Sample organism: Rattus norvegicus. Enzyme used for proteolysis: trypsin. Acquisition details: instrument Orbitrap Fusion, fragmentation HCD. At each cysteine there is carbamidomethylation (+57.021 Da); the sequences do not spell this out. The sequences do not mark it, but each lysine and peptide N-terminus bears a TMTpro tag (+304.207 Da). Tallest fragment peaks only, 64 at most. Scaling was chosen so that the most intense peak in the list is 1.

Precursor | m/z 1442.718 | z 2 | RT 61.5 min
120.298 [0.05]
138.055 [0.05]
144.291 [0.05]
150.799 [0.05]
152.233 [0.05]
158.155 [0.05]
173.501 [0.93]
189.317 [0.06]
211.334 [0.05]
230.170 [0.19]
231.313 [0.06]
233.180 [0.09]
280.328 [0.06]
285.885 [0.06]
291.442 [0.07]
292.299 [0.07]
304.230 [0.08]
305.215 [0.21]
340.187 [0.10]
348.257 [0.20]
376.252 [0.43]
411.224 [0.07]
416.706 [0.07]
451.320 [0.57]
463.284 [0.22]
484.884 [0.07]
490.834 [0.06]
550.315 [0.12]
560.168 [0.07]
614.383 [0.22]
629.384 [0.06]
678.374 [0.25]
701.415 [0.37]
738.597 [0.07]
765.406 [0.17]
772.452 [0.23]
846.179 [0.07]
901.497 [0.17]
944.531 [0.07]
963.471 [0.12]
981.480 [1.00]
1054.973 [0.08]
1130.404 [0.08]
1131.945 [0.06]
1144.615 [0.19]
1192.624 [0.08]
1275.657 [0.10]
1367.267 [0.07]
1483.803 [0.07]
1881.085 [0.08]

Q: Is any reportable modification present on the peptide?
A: Yes, record oxidation on M12.

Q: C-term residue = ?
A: K, lysine.

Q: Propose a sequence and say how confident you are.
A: ASSQSTDPLEAM(ox)AMGSVEASYK [very likely]

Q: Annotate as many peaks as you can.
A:
981.480,b7
451.320,y1
376.252,b1
701.415,y3
678.374,b4
772.452,y4
614.383,y2
463.284,b2
305.215,whole tag
348.257,a1
1144.615,y8
765.406,b5
901.497,y5
963.471,b7-18
550.315,b3
340.187,internal PLE
1275.657,y9
411.224,internal PLEA

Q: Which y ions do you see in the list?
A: y1, y2, y3, y4, y5, y8 and y9.